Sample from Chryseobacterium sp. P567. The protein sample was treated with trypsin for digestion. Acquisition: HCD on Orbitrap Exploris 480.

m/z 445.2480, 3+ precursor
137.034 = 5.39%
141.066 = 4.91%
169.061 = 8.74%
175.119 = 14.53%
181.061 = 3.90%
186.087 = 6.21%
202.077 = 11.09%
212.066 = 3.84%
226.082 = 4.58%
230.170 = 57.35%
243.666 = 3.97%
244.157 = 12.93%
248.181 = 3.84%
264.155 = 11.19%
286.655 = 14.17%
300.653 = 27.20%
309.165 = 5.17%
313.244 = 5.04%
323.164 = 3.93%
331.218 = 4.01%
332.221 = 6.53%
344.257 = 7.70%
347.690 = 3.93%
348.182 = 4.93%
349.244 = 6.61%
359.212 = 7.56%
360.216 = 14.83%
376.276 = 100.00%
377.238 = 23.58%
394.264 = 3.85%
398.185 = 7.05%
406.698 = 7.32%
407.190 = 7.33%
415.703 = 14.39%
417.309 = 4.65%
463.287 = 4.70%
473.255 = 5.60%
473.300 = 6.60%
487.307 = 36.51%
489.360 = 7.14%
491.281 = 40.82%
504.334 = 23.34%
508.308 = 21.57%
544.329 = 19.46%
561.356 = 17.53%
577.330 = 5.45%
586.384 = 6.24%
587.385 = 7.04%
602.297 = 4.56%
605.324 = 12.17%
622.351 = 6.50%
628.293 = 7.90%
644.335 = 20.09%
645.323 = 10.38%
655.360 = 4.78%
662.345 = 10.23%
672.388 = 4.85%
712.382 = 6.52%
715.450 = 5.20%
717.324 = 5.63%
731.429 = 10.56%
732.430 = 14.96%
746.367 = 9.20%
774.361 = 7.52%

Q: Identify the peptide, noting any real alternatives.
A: [+229.1629]-FNNGE[-18.0106]GQK[+229.1629]
Reliability: 0.90
Could also be: none

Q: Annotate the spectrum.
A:
141.066 int. GE[-18.0106]-CO
169.061 int. GE[-18.0106]
186.087 int. GQ
226.082 int. GE[-18.0106]G
230.170 cleaved tag
244.157 y2-NH3²⁺
349.244 a1
376.276 y1
377.238 b1
463.287 a2
487.307 y2-NH3
491.281 b2
504.334 y2
544.329 y3-NH3
561.356 y3
577.330 a3
605.324 b3
644.335 b4-H2O
645.323 b4-NH3
655.360 y4-NH3
662.345 b4
672.388 y4
712.382 y5-NH3